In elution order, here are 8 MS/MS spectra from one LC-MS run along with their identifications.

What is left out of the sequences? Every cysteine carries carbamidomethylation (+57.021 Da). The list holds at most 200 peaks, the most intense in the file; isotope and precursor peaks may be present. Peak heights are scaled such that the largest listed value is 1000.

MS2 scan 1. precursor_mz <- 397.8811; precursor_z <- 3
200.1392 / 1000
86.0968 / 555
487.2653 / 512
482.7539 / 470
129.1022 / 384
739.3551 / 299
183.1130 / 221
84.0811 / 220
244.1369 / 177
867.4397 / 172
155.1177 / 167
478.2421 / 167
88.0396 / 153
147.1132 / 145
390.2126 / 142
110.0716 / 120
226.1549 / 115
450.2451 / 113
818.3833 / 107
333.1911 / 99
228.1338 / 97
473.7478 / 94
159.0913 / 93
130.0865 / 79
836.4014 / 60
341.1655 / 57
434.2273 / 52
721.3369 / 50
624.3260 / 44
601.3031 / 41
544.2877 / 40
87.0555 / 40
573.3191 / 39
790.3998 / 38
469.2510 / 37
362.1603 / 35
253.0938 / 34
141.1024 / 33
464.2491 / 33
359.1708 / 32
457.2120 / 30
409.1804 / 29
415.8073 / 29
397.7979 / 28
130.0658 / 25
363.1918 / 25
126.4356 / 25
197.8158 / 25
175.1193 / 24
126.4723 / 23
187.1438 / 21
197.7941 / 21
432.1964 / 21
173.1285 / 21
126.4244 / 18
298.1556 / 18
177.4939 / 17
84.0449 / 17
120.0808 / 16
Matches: {"NLPKDHPGWK": "99%"}
Elemental formula: C55H82N16O14
Bond coverage: 8 of 9
Protein match: SGT1 protein (SMACR_03192, A0A8S9A196)
Taxon: Sordaria macrospora
Ion assignments: a2 at 200.1392 | imm. L/I at 86.0968 | y4 at 487.2653 | y8(2+) at 482.7539 | y1-H2O at 129.1022 | y6 at 739.3551 | imm. K-NH3 at 84.0811 | y4(2+) at 244.1369 | y7 at 867.4397 | internal PKDH at 478.2421 | imm. D at 88.0396 | y1 at 147.1132 | y3 at 390.2126 | imm. H at 110.0716 | internal PK at 226.1549 | y2 at 333.1911 | b2 at 228.1338 | y8-H2O(2+) at 473.7478 | imm. W at 159.0913 | y1-NH3 at 130.0865 | y7(2+) at 434.2273 | y6-H2O at 721.3369 | y5 at 624.3260 | a1 at 87.0555 | internal DH at 253.0938

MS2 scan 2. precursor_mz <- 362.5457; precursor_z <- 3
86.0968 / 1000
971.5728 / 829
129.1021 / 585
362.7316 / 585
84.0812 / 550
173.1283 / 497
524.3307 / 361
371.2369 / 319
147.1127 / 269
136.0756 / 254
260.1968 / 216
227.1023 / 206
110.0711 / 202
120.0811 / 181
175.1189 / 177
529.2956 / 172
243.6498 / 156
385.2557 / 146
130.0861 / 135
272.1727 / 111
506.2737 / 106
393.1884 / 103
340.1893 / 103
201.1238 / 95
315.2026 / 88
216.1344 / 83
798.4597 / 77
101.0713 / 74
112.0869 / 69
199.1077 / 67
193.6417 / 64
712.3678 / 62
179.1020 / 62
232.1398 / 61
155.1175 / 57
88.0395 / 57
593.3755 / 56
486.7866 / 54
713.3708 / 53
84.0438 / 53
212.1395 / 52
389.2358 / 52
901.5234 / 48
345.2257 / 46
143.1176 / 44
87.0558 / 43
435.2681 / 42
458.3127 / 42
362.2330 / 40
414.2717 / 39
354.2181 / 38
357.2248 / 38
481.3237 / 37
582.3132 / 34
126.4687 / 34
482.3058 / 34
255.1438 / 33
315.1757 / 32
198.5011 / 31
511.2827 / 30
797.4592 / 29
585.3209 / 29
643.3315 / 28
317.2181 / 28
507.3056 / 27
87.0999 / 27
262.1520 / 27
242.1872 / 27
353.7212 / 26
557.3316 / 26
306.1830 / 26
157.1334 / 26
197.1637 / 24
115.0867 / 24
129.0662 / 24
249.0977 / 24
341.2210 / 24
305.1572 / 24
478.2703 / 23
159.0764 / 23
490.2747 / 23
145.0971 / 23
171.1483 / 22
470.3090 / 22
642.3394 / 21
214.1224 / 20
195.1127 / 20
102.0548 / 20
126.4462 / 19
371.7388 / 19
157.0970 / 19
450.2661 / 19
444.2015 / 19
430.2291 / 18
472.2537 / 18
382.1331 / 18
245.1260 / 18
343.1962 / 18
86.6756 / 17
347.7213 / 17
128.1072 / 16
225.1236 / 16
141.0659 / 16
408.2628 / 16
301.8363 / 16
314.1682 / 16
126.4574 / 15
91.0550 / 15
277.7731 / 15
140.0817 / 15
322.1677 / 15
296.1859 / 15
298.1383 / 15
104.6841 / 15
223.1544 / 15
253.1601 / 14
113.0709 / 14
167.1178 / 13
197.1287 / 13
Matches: {"SKVVDAPEIK": "99%"}
Elemental formula: C48H84N12O16
Bond coverage: 8 of 9
Protein match: PCI domain-containing protein (SMACR_06143, A0A8S8ZEF2)
Taxon: Sordaria macrospora
Ion assignments: imm. L/I at 86.0968 | y1-H2O at 129.1021 | imm. K-NH3 at 84.0812 | y1 at 147.1127 | y2 at 260.1968 | b5 at 529.2956 | y4(2+) at 243.6498 | y1-NH3 at 130.0861 | b7-H2O(2+) at 340.1893 | b3 at 315.2026 | b2 at 216.1344 | b2-NH3 at 199.1077 | imm. D at 88.0395 | imm. E-H2O at 84.0438 | y3 at 389.2358 | b4 at 414.2717 | b5-H2O at 511.2827 | imm. L/I iso1 at 87.0999 | y2-H2O at 242.1872 | y5 at 557.3316 | imm. E at 102.0548 | internal VVD at 314.1682 | internal APE at 298.1383

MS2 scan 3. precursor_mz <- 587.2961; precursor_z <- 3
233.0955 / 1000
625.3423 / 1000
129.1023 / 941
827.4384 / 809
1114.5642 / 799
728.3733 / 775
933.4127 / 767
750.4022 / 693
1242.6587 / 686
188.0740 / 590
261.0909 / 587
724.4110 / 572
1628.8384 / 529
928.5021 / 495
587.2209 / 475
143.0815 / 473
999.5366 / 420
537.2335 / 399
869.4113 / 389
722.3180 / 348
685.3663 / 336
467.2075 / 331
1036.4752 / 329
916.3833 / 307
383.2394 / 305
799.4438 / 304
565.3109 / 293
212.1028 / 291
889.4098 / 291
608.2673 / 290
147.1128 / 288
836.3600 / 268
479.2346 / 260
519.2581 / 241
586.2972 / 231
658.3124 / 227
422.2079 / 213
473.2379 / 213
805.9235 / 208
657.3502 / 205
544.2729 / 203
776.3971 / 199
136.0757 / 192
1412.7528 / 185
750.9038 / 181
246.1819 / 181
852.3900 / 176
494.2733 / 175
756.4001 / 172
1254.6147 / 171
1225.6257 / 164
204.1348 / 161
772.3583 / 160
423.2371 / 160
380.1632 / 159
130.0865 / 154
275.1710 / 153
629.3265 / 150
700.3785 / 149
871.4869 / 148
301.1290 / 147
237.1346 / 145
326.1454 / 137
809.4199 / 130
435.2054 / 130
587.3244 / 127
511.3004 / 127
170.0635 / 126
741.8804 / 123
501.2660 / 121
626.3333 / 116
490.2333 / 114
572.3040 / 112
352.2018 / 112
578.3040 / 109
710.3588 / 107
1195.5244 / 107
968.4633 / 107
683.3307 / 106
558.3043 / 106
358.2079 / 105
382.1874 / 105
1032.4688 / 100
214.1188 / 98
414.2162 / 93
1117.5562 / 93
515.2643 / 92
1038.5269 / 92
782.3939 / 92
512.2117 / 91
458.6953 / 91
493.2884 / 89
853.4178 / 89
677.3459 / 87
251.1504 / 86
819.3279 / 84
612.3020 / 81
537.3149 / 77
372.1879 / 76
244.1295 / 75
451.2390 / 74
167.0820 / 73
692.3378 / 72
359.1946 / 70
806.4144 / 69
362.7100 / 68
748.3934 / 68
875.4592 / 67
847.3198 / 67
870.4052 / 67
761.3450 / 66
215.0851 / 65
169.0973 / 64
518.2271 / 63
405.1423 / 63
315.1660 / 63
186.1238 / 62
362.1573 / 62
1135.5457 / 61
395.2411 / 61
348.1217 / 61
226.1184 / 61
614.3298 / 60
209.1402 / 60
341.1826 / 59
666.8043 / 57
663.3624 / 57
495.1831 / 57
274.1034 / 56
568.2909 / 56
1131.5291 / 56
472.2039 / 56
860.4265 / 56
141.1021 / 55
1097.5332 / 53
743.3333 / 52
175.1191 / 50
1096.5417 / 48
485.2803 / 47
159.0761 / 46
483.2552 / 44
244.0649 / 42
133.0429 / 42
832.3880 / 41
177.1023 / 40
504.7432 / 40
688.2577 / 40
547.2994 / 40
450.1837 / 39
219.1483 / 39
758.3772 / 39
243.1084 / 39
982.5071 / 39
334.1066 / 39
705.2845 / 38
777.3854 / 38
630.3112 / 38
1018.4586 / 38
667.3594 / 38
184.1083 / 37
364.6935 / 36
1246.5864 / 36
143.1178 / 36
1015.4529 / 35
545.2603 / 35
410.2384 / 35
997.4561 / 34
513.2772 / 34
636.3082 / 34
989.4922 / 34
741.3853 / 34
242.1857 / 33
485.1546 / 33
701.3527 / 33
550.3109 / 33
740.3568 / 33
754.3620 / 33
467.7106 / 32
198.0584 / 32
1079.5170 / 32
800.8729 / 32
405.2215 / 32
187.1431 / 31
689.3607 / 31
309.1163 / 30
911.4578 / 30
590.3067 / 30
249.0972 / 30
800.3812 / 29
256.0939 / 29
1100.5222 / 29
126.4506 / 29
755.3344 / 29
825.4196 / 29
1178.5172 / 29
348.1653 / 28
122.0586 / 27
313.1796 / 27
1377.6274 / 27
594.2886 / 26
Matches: {"MESGIKDAGFVNQHVK": "99%"}
Elemental formula: C76H122N22O24S
Bond coverage: 15 of 15
Protein match: Methyltransferase (SMACR_01942, A0A8S8ZGM6)
Taxon: Sordaria macrospora
Ion assignments: a2 at 233.0955 | y5 at 625.3423 | y1-H2O at 129.1023 | y10 at 1114.5642 | y14(2+) at 750.4022 | y11 at 1242.6587 | b2 at 261.0909 | y6 at 724.4110 | y15 at 1628.8384 | y8 at 928.5021 | y9 at 999.5366 | b10 at 1036.4752 | y3 at 383.2394 | b9 at 889.4098 | y1 at 147.1128 | internal VNQH at 479.2346 | y15-H2O(2+) at 805.9235 | y13 at 1412.7528 | y14(2+) iso1 at 750.9038 | y2 at 246.1819 | y4-NH3 at 494.2733 | y11-NH3 at 1225.6257 | y1-NH3 at 130.0865 | y7 at 871.4869 | y4 at 511.3004 | a5 at 490.2333 | y4-H2O at 493.2884 | internal KDAG at 372.1879 | y15-NH3(2+) at 806.4144 | y6(2+) at 362.7100 | b7 at 761.3450 | b5 at 518.2271 | b4 at 405.1423 | b11 at 1135.5457 | b3 at 348.1217 | internal ESG at 274.1034 | y10-NH3 at 1097.5332 | b7-H2O at 743.3333 | b8 at 832.3880 | y9-NH3 at 982.5071 | b10-H2O at 1018.4586 | internal ESG-H2O at 256.0939
Probably co-isolated: AAATLHYVPNNADM(ox)AGK, charge 3, m/z 587.29; its peaks: b2 at 143.0815 | y2 at 204.1348 | b3 at 214.1188 | y3 at 275.1710 | b4 at 315.1660 | y4 at 422.2079 | y5 at 537.2335 | b6 at 565.3109 | y6 at 608.2673 | y7 at 722.3180 | b7 at 728.3733 | b8 at 827.4384 | y8 at 836.3600 | y9 at 933.4127

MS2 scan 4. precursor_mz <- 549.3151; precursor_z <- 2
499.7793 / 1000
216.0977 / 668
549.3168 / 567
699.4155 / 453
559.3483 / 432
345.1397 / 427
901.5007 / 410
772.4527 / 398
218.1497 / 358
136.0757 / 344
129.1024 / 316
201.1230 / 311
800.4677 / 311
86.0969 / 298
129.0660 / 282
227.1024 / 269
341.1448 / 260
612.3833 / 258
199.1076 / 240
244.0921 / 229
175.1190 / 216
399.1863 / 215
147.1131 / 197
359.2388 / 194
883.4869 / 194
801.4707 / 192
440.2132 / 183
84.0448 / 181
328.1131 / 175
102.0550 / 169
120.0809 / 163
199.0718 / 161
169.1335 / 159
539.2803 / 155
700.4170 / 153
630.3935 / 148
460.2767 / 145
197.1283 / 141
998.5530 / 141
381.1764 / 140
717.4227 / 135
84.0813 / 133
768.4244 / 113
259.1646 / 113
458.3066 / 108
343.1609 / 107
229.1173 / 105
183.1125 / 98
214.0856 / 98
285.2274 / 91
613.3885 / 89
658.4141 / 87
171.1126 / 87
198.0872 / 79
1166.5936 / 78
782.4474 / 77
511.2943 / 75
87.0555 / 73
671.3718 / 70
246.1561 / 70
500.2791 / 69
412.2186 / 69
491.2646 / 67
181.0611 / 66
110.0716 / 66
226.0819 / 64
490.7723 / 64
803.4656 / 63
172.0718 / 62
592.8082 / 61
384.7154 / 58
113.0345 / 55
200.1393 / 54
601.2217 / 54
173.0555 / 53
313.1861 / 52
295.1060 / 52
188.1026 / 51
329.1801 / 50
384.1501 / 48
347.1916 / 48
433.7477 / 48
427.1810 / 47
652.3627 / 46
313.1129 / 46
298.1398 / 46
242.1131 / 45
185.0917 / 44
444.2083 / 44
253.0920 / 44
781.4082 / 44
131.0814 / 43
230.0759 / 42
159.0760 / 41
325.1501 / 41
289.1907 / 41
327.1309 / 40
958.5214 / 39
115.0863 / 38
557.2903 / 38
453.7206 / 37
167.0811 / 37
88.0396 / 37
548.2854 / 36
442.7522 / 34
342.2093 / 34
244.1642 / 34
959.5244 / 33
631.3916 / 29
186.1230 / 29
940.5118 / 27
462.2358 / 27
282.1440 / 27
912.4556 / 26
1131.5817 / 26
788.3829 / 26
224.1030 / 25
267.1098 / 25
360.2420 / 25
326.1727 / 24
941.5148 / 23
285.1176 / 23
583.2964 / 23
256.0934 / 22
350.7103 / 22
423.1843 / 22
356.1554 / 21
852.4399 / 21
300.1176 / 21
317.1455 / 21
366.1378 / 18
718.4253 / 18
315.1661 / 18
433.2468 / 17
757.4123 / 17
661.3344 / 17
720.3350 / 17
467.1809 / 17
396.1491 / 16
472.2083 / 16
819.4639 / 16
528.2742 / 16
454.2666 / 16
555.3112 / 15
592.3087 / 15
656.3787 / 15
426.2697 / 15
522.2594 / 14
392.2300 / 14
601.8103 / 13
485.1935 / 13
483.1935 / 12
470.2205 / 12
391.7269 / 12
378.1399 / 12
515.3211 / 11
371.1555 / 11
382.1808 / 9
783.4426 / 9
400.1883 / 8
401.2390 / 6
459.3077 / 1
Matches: {"VPENVVLEAK": "99%"}
Elemental formula: C49H84N12O16
Bond coverage: 9 of 9
Protein match: Protein HIR (SMACR_07126, A0A8S8ZRG7)
Taxon: Sordaria macrospora
Ion assignments: y9(2+) at 499.7793 | precursor(2+) at 549.3168 | y5 at 559.3483 | y8 at 901.5007 | y7 at 772.4527 | y2 at 218.1497 | y1-H2O at 129.1024 | y2-NH3 at 201.1230 | imm. L/I at 86.0969 | internal PEN at 341.1448 | y1 at 147.1131 | y8-H2O at 883.4869 | b4 at 440.2132 | imm. E-H2O at 84.0448 | imm. E at 102.0550 | a2 at 169.1335 | b5 at 539.2803 | y4 at 460.2767 | b2 at 197.1283 | y9 at 998.5530 | imm. K-NH3 at 84.0813 | internal ENV at 343.1609 | y6 at 658.4141 | imm. N at 87.0555 | y9(2+) iso1 at 500.2791 | a4 at 412.2186 | y9-NH3(2+) at 491.2646 | y9-H2O(2+) at 490.7723 | y2-H2O at 200.1393 | internal NVV at 313.1861 | y3-H2O at 329.1801 | y3 at 347.1916 | internal PENVVL at 652.3627 | internal ENV-H2O at 325.1501 | b3 at 326.1727 | b4-NH3 at 423.1843 | internal NVVL at 426.2697 | b5-NH3 at 522.2594

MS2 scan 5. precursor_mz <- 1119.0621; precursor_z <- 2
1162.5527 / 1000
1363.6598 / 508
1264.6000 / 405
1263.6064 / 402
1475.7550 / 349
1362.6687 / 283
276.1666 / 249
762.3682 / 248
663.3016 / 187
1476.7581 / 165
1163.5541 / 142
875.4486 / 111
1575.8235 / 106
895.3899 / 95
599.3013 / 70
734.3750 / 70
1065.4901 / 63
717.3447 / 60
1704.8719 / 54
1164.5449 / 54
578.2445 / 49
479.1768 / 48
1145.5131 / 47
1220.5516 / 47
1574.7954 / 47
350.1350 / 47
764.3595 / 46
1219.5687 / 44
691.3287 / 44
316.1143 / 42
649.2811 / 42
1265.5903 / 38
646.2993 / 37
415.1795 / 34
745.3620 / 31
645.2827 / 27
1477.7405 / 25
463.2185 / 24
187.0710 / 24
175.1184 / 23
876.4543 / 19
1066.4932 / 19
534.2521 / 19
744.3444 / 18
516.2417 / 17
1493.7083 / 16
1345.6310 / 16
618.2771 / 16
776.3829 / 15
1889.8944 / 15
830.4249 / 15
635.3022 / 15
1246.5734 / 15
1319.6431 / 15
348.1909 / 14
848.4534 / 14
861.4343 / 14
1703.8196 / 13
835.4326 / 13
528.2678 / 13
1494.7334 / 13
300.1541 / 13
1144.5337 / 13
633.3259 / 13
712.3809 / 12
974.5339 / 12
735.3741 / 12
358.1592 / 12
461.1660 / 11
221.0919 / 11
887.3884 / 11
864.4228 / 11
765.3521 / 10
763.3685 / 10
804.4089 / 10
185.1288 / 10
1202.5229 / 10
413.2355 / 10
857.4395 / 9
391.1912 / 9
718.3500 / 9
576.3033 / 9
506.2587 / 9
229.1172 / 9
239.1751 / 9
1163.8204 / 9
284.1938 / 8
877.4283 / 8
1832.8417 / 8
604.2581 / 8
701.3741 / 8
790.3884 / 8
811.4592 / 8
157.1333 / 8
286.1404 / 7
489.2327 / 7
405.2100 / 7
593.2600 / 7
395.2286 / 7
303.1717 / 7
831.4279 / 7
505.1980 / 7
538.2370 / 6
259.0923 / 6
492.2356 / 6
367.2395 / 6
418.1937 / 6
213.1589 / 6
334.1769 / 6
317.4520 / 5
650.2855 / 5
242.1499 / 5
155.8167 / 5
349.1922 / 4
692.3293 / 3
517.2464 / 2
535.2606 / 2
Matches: {"ALYGEEVIVTPGIMTGNTDTR": "99%"}
Elemental formula: C96H157N25O34S
Bond coverage: 17 of 20
Protein match: Peptidase M20 dimerisation domain-containing protein (SMACR_08404, A0A8S8ZI54)
Taxon: Sordaria macrospora
Ion assignments: y11 at 1162.5527 | y12 iso1 at 1264.6000 | y12 at 1263.6064 | y14 at 1475.7550 | y13 at 1362.6687 | y2 at 276.1666 | b7 at 762.3682 | b6 at 663.3016 | y14 iso1 at 1476.7581 | y11 iso1 at 1163.5541 | b8 at 875.4486 | y8 at 895.3899 | a7 at 734.3750 | y10 at 1065.4901 | internal YGEE at 479.1768 | y11-NH3 at 1145.5131 | b15 at 1574.7954 | internal YGE at 350.1350 | y7 at 764.3595 | internal GEE at 316.1143 | internal GEEV at 415.1795 | b6-H2O at 645.2827 | internal LYGE at 463.2185 | internal GE at 187.0710 | y1 at 175.1184 | b8 iso1 at 876.4543 | y10 iso1 at 1066.4932 | b5 at 534.2521 | b7-H2O at 744.3444 | b5-H2O at 516.2417 | y13-NH3 at 1345.6310 | y18 at 1889.8944 | a6 at 635.3022 | y12-NH3 at 1246.5734 | b3 at 348.1909 | y11-H2O at 1144.5337 | b9 at 974.5339 | a7 iso1 at 735.3741 | internal EEV at 358.1592 | internal YG at 221.0919 | b7 iso1 at 763.3685 | b2 at 185.1288 | b8-H2O at 857.4395 | y3 at 391.1912 | a5 at 506.2587 | internal EV at 229.1172 | a2 at 157.1333 | b4 at 405.2100 | internal EE at 259.0923 | y4 at 492.2356 | internal VI at 213.1589 | internal LYG at 334.1769 | b3 iso1 at 349.1922 | b5-H2O iso1 at 517.2464 | b5 iso1 at 535.2606

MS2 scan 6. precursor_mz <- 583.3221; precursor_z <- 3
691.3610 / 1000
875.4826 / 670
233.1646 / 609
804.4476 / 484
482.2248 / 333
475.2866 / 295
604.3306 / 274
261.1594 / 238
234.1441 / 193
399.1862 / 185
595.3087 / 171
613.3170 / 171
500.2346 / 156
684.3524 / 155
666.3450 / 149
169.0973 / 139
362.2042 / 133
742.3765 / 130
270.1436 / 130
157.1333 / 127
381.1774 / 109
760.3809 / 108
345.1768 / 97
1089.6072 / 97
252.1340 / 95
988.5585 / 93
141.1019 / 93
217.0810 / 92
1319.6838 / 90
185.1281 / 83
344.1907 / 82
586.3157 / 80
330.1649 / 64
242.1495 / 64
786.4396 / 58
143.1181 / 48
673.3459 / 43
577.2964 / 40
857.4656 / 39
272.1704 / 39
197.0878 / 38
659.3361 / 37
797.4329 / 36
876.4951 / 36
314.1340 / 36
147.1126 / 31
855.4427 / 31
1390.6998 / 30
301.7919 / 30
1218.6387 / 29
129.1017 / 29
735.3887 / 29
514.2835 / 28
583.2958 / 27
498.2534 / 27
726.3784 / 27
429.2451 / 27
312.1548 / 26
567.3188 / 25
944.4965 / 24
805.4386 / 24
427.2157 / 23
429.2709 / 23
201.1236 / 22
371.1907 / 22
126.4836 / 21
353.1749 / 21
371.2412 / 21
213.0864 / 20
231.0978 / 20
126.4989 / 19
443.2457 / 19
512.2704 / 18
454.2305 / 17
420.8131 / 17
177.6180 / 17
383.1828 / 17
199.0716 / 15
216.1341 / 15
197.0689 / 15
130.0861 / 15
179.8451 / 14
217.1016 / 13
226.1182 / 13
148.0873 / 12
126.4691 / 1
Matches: {"LFPATETIALSELQSK": "99%"}
Elemental formula: C79H130N18O26
Bond coverage: 13 of 15
Protein match: O-methyltransferase C-terminal domain-containing protein (SMACR_04306, A0A8S8ZY49)
Taxon: Sordaria macrospora
Ion assignments: y6 at 691.3610 | y8 at 875.4826 | a2 at 233.1646 | y7 at 804.4476 | y4 at 475.2866 | y5 at 604.3306 | b2 at 261.1594 | y2 at 234.1441 | internal PATE at 399.1862 | internal PATETI at 613.3170 | internal PATET at 500.2346 | internal PA at 169.0973 | y3 at 362.2042 | b7-H2O at 742.3765 | internal PAT at 270.1436 | internal IA-CO at 157.1333 | b7 at 760.3809 | y3-NH3 at 345.1768 | y10 at 1089.6072 | internal PAT-H2O at 252.1340 | y9 at 988.5585 | internal PA-CO at 141.1019 | internal SE at 217.0810 | y12 at 1319.6838 | internal IA at 185.1281 | y3-H2O at 344.1907 | y5-H2O at 586.3157 | internal LSE at 330.1649 | internal LQ at 242.1495 | y7-H2O at 786.4396 | y6-H2O at 673.3459 | y8-H2O at 857.4656 | b6 at 659.3361 | y1 at 147.1126 | b8-H2O at 855.4427 | y11 at 1218.6387 | y1-H2O at 129.1017 | y14-H2O(2+) at 735.3887 | b4 at 429.2451 | internal LSE-H2O at 312.1548 | b9 at 944.4965 | internal LS at 201.1236 | internal ELQ at 371.1907 | internal TE-H2O at 213.0864 | internal TE at 231.0978 | internal LSEL at 443.2457 | internal SE-H2O at 199.0716 | y2-H2O at 216.1341 | y1-NH3 at 130.0861

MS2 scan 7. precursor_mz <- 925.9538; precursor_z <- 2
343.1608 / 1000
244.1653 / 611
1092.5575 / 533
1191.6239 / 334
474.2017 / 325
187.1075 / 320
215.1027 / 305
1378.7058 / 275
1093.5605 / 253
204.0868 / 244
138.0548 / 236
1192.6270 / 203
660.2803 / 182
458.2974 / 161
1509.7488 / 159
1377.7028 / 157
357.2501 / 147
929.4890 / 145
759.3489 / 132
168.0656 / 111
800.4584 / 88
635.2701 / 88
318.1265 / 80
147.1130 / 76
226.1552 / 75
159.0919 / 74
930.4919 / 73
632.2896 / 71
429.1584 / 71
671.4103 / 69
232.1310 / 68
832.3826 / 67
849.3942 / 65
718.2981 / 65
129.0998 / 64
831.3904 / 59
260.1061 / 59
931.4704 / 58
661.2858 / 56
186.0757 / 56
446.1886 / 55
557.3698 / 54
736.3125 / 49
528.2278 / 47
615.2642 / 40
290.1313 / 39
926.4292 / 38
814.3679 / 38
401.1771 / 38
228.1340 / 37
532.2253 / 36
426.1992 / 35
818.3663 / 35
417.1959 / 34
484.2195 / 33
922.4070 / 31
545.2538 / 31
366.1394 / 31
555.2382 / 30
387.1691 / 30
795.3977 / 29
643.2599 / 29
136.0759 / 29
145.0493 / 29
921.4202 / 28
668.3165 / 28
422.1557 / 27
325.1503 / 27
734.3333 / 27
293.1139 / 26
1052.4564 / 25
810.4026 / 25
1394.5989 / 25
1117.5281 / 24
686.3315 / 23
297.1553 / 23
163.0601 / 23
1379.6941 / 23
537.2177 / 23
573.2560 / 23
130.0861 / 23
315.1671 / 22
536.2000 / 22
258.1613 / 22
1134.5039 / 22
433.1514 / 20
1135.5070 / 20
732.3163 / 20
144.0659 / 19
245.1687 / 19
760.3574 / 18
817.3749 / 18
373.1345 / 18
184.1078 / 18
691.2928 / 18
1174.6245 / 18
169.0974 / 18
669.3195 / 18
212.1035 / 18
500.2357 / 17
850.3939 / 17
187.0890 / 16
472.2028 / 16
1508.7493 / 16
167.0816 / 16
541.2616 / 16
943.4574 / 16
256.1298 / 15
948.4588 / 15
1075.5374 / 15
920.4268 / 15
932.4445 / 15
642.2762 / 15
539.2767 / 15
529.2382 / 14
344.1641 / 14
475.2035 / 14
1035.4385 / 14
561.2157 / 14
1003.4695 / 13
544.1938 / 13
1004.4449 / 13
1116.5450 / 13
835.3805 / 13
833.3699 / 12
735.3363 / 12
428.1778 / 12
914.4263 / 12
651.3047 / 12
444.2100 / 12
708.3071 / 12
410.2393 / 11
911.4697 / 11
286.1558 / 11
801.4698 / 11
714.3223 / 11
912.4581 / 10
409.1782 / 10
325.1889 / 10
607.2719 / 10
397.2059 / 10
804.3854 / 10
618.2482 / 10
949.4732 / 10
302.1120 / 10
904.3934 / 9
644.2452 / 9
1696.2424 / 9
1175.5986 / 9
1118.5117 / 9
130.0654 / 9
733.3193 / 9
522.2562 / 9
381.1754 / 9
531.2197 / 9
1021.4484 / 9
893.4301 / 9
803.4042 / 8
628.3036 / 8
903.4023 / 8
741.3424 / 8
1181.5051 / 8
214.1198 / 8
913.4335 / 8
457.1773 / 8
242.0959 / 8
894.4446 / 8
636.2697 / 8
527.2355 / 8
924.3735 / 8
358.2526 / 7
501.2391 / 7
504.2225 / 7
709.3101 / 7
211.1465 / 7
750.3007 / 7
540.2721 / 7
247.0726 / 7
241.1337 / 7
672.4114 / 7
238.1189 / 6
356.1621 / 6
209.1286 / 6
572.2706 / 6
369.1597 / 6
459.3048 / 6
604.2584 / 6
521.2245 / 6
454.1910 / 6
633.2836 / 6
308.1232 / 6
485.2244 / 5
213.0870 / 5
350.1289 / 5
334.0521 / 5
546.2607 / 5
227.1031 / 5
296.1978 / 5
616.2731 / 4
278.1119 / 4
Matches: {"DVQMWVYEENVTLPK": "99%"}
Elemental formula: C84H127N19O26S
Bond coverage: 13 of 14
Protein match: Glycerol-3-phosphate dehydrogenase [NAD(+)] (SMACR_01427, A0A8S8ZVL7)
Taxon: Sordaria macrospora
Ion assignments: b3 at 343.1608 | y2 at 244.1653 | y9 at 1092.5575 | y10 at 1191.6239 | b4 at 474.2017 | a2 at 187.1075 | b2 at 215.1027 | y9 iso1 at 1093.5605 | y10 iso1 at 1192.6270 | b5 at 660.2803 | y4 at 458.2974 | y11 at 1377.7028 | y3 at 357.2501 | y8 at 929.4890 | b6 at 759.3489 | y7 at 800.4584 | internal MW at 318.1265 | y1 at 147.1130 | y2-H2O at 226.1552 | imm. W at 159.0919 | y8 iso1 at 930.4919 | a5 at 632.2896 | y6 at 671.4103 | internal QM at 260.1061 | b5 iso1 at 661.2858 | internal QMW at 446.1886 | y5 at 557.3698 | internal MW-CO at 290.1313 | internal VQ at 228.1340 | internal MWV at 417.1959 | b7 at 922.4070 | internal VQMW at 545.2538 | b5-NH3 at 643.2599 | imm. Y at 136.0759 | internal YEE at 422.1557 | b3-H2O at 325.1503 | internal YE at 293.1139 | y1-NH3 at 130.0861 | a3 at 315.1671 | internal YEEN at 536.2000 | internal WV-CO at 258.1613 | y2 iso1 at 245.1687 | b6 iso1 at 760.3574 | internal EEN at 373.1345 | internal EENV at 472.2028 | y12 at 1508.7493 | y9-NH3 at 1075.5374 | b5-H2O at 642.2762 | b3 iso1 at 344.1641 | b4 iso1 at 475.2035 | internal ENVT at 444.2100 | internal WV at 286.1558 | b6-H2O at 741.3424 | internal NV at 214.1198 | b4-NH3 at 457.1773 | y3 iso1 at 358.2526 | y6 iso1 at 672.4114 | y4 iso1 at 459.3048 | internal VYEE at 521.2245 | internal VQMW iso1 at 546.2607

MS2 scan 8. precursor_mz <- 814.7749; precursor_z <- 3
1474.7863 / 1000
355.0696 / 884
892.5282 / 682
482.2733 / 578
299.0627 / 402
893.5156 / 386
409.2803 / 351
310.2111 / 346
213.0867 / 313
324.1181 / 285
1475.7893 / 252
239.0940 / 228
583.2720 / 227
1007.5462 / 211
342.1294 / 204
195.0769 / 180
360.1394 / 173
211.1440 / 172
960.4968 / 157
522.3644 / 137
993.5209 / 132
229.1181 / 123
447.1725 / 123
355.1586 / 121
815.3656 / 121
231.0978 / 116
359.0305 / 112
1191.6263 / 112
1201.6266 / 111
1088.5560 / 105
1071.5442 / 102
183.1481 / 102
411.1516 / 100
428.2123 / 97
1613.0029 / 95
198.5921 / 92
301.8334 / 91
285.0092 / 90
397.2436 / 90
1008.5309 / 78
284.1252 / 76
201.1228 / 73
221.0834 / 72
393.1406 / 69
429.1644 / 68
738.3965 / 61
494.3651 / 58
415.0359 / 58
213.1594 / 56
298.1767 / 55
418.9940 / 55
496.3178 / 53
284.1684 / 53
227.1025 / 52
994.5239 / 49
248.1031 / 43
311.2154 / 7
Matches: {"(ac)-STESPLVVLPGEAIDPSLIPTHK": "90%"}
Elemental formula: C110H180N26O36
Bond coverage: 10 of 22
Protein match: Ribosomal RNA-processing protein 40 (SMACR_01369, A0A8S8ZQW7)
Taxon: Sordaria macrospora
Ion assignments: y14 at 1474.7863 | y8 at 892.5282 | y4 at 482.2733 | y17(2+) at 893.5156 | internal PLVV at 409.2803 | internal PLV at 310.2111 | b2-H2O at 213.0867 | y14 iso1 at 1475.7893 | internal PGEAID at 583.2720 | y9 at 1007.5462 | b3-H2O at 342.1294 | b3 at 360.1394 | internal PL at 211.1440 | internal PLVVL at 522.3644 | internal ID at 229.1181 | b4 at 447.1725 | internal PGEA at 355.1586 | b2 at 231.0978 | internal PL-CO at 183.1481 | internal SPLV at 397.2436 | internal PGE at 284.1252 | internal SL at 201.1228 | b4-H2O at 429.1644 | internal LV at 213.1594 | y5(2+) at 298.1767 | y2 at 284.1684 | internal PLV iso1 at 311.2154

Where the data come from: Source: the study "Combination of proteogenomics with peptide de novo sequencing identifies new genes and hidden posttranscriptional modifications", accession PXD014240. Taxon: Sordaria macrospora. Sample conditions: strain: R19027 (wild type); genotype: wild type; genome: PRJNA391581; material: mycelium; time: 7 days; medium: BMM liquid medium; method: trypsin digestion, pH 8. Protease for the digest: trypsin.